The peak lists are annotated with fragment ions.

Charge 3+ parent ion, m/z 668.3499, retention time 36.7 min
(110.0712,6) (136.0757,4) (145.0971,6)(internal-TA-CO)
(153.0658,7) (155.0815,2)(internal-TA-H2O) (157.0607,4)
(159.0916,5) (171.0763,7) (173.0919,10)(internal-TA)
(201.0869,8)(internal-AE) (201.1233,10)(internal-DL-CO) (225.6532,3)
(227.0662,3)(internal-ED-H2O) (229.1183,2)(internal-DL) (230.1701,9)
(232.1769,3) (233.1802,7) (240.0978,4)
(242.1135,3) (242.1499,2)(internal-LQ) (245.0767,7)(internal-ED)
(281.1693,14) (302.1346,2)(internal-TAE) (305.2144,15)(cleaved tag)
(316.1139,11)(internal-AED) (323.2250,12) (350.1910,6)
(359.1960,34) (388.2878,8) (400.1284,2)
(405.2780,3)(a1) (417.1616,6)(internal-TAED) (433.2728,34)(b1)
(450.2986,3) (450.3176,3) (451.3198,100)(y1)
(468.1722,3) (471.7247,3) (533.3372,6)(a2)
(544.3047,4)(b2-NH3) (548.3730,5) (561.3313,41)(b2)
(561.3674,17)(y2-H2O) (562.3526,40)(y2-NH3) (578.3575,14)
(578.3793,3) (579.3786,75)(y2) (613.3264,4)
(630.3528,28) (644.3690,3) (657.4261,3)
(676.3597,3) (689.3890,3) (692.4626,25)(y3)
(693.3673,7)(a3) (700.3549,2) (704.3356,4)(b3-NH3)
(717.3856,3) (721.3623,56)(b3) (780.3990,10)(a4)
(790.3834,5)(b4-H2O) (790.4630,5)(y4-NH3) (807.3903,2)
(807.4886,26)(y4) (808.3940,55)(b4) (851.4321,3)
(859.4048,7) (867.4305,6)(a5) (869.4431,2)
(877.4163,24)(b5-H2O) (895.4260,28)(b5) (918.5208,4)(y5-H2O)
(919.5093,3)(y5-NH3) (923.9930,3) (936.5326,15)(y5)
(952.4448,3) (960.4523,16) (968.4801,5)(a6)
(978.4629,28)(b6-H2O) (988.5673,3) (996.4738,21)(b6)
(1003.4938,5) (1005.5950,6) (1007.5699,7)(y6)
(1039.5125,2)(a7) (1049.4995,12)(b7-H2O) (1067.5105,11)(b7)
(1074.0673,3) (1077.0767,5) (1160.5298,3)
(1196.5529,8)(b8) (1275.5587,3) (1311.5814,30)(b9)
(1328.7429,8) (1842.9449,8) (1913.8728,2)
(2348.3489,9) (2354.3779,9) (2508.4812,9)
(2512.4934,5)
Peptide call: [+304.2071]-QQC[+57.0215]SSTAEDLQK[+304.2071]
How sure: 0.99
Mods: a TMTpro tag on the N-terminus, carbamidomethylation on C3 and a TMTpro tag on K12 | Chemical formula: C70[13C]14H141N19[15N]4O30S | Calculated monoisotopic mass: 2002.0287 Da | Bond coverage: 11 of 11 | Protein's organism: Rattus norvegicus | Observed mass: 2002.028 Da | Order not fixed by the main ion series: none

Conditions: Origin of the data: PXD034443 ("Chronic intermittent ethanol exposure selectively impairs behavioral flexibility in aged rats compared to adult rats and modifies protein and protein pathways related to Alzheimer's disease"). The sample was taken from Rattus norvegicus. Sample conditions: material: hippocampus; time: aged (70 weeks old at start); tmt mix: ethanol gavage and water gavage rats; fraction: 17. The digest was prepared with trypsin. The spectra were recorded on Q Exactive HF.